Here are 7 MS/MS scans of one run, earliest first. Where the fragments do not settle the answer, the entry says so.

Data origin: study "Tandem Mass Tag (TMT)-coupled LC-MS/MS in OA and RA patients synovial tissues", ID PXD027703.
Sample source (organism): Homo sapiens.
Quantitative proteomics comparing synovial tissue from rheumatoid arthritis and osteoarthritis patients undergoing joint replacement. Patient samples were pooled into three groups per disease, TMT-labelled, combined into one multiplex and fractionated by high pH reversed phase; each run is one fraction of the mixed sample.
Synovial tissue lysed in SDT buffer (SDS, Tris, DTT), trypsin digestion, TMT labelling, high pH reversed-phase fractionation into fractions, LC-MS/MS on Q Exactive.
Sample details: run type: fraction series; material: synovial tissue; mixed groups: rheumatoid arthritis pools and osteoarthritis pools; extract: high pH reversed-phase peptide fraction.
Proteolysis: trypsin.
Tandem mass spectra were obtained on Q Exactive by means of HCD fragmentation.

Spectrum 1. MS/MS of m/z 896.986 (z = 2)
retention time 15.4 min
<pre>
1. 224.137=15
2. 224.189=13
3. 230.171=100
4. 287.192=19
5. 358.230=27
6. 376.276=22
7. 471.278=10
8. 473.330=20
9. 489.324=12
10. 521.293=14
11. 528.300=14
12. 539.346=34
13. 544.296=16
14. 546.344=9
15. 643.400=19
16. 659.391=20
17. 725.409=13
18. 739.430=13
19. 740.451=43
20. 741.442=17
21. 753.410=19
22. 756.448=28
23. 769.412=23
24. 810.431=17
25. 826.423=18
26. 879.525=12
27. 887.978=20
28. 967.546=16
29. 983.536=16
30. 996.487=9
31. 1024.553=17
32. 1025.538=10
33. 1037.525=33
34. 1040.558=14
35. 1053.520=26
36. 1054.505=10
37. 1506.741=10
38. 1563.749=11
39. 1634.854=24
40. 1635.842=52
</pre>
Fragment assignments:
mz,ion
376.276,y1
489.324,y2
546.344,y3
659.391,y4
756.448,y5
983.536,y8
1040.558,y9
287.192,b1
471.278,b3
528.300,b4
753.410,b6
810.431,b7
1037.525,b10
887.978,prec-18^2
230.171,intact tag
Best hit: [+229.1629]-GPSGPQGP[+15.9949]GGPP[+15.9949]GP[+15.9949]K[+229.1629]
Estimated probability: 60%
Precursor neutral mass: 1791.957 Da

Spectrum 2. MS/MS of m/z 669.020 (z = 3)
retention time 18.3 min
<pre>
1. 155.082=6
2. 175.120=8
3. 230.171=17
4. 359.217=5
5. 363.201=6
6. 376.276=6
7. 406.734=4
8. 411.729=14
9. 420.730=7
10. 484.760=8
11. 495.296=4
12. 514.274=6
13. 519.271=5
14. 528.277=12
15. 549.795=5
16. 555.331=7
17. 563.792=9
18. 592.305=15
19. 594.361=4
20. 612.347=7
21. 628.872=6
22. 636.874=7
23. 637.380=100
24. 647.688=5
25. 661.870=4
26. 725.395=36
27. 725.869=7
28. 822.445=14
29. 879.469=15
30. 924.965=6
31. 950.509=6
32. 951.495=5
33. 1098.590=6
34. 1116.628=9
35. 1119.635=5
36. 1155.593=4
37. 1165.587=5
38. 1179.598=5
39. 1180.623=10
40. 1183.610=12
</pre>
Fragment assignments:
mz,ion
175.120,y1
555.331,y5
612.347,y6
725.395,y7
363.201,y7^2
822.445,y8
411.729,y8^2
879.469,y9
950.509,y10
519.271,y11^2
1165.587,y13
420.730,b6^2
484.760,b8^2
528.277,b9^2
563.792,b10^2
1183.610,b11
592.305,b11^2
725.869,b14^2
951.495,b8-17
155.082,GP internal
230.171,intact tag
Best hit: [+229.1629]-RGPNGEAGSAGPP[+15.9949]GPP[+15.9949]GLR
Estimated probability: 70%
Precursor neutral mass: 2004.038 Da

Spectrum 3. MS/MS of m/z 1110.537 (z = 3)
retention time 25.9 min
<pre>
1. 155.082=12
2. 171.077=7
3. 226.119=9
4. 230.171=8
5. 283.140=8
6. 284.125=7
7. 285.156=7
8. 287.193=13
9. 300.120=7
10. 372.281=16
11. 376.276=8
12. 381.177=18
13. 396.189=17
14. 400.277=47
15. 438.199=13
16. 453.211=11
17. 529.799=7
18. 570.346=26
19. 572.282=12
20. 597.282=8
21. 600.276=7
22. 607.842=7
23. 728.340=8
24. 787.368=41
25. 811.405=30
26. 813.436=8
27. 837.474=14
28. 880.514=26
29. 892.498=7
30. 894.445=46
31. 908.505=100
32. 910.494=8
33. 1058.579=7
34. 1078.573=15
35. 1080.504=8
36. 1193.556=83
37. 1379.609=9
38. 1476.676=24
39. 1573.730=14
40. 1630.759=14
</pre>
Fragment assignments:
mz,ion
287.193,b1
400.277,b2
570.346,b4
837.474,b7
908.505,b8
1078.573,b10
1476.676,y16-64
1573.730,y17-64
1630.759,y18-64
372.281,a2
880.514,a8
226.119,PGA internal
283.140,GPQ internal
284.125,P[+15.9949]GP[+15.9949] internal
300.120,P[+15.9949]GE internal
381.177,P[+15.9949]GP[+15.9949]P internal
396.189,P[+15.9949]GPQ internal
438.199,P[+15.9949]GP[+15.9949]PG internal
453.211,P[+15.9949]GPQG internal
600.276,P[+15.9949]GPQGF internal
230.171,intact tag
Best hit: [+229.1629]-GLP[+15.9949]GP[+15.9949]PGAP[+15.9949]GPQGFQGPP[+15.9949]GEP[+15.9949]GEPGASGPM[+15.9949]GPR
Estimated probability: 5%
Alternative assignments: [+229.1629]-GLP[+15.9949]GPP[+15.9949]GAP[+15.9949]GPQGFQGP[+15.9949]P[+15.9949]GEPGEPGASGPM[+15.9949]GPR (prob. 5%); [+229.1629]-GLP[+15.9949]GP[+15.9949]PGAP[+15.9949]GPQGFQGPP[+15.9949]GEPGEP[+15.9949]GASGPM[+15.9949]GPR (prob. 5%); [+229.1629]-GLP[+15.9949]GP[+15.9949]PGAP[+15.9949]GPQGFQGP[+15.9949]P[+15.9949]GEPGEP[+15.9949]GASGPMGPR (prob. 5%)
Precursor neutral mass: 3328.589 Da

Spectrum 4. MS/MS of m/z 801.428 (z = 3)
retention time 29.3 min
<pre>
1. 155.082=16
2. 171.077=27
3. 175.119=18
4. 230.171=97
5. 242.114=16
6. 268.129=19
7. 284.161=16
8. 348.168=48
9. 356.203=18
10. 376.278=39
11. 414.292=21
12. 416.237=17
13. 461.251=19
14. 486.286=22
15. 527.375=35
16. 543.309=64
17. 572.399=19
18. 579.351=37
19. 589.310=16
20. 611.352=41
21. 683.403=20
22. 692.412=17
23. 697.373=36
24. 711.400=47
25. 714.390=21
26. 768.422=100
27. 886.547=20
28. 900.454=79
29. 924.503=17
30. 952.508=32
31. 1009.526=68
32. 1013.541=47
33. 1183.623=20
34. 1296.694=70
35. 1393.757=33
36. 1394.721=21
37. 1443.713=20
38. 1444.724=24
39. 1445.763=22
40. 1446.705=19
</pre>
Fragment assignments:
mz,ion
175.119,y1
714.390,y7
900.454,y9
1013.541,y10
1296.694,y13
1393.757,y14
697.373,y14^2
486.286,b3
543.309,b4
711.400,b6
768.422,b7
952.508,b9
1009.526,b10
683.403,a6
155.082,GP internal
171.077,GP[+15.9949] internal
242.114,AGP[+15.9949] internal
268.129,GPP[+15.9949] internal
284.161,P[+15.9949]GL internal
230.171,intact tag
Best hit: [+229.1629]-GAQGPAGP[+15.9949]AGPP[+15.9949]GLIGEQGISGPR
Estimated probability: 75%
Precursor neutral mass: 2401.262 Da

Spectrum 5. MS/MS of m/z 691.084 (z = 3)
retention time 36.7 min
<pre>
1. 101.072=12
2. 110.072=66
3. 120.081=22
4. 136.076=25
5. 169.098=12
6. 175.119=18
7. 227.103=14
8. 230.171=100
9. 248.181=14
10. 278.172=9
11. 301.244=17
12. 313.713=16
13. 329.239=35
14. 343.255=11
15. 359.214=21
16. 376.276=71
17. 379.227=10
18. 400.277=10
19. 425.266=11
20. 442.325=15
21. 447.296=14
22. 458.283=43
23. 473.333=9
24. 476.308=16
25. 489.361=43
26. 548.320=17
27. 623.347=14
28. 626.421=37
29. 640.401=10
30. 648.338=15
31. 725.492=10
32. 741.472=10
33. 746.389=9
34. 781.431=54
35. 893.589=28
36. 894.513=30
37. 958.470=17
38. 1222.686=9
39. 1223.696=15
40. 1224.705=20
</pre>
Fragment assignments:
mz,ion
376.276,y1
489.361,y2
626.421,y3
313.713,y3^2
725.492,y4
893.589,y6
447.296,y6^2
359.214,b1
458.283,b2
781.431,b5
894.513,b6
169.098,PA internal
227.103,PE internal
101.072,imm(Q)
110.072,imm(H)
230.171,intact tag
Best hit: [+229.1629]-EVPPELVGQPAVHLK[+229.1629]
Estimated probability: 99%
Modified residues: a TMT 6/10/11-plex tag on the N-terminus and a TMT 6/10/11-plex tag on K15
Cleavages seen: 9 of 14
Source protein: Calpain-1 catalytic subunit (CAPN1, P07384)
Organism: Homo sapiens
Precursor neutral mass: 2070.230 Da

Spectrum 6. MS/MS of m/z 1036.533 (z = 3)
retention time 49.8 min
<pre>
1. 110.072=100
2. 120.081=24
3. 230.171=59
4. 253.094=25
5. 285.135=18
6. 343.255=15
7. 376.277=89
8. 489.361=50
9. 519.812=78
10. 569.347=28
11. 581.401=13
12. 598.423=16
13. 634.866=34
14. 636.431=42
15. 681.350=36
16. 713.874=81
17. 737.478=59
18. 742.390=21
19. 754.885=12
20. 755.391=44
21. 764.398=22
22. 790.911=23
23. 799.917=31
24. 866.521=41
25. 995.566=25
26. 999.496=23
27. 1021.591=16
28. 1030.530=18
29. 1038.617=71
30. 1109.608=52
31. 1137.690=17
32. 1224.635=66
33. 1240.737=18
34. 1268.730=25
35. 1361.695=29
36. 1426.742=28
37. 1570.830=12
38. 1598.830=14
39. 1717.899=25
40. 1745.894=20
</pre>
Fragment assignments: none made
Best hit: unidentified
Precursor neutral mass: 3106.577 Da

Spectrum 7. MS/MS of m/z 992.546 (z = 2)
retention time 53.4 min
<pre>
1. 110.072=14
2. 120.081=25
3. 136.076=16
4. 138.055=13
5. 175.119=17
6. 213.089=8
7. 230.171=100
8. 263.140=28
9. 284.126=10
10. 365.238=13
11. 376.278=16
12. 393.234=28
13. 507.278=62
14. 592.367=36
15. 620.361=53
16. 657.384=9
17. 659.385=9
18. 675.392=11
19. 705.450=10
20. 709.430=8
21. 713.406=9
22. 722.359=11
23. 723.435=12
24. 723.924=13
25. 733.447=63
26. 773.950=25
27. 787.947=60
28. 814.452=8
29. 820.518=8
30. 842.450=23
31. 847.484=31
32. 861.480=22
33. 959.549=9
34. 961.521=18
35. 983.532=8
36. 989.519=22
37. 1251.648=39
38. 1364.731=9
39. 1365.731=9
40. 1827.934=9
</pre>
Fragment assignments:
mz,ion
263.140,y2
1251.648,y8
1364.731,y9
393.234,b1
507.278,b2
620.361,b3
733.447,b4
959.549,b6
787.947,b9^2
861.480,b10^2
365.238,a1
592.367,a3
705.450,a4
713.406,PEK[+229.1629]E internal
842.450,PEK[+229.1629]EE internal
989.519,PEK[+229.1629]EEF internal
120.081,imm(F)
136.076,imm(Y)
230.171,intact tag
1365.731,y9 isotope
Best hit: [+229.1629]-YNILPEK[+229.1629]EEFPF
Estimated probability: 99%
Modified residues: a TMT 6/10/11-plex tag on the N-terminus and a TMT 6/10/11-plex tag on K7
Cleavages seen: 7 of 11
Source protein: Alpha-2-macroglobulin (A2M, P01023)
Organism: Homo sapiens
Precursor neutral mass: 1983.077 Da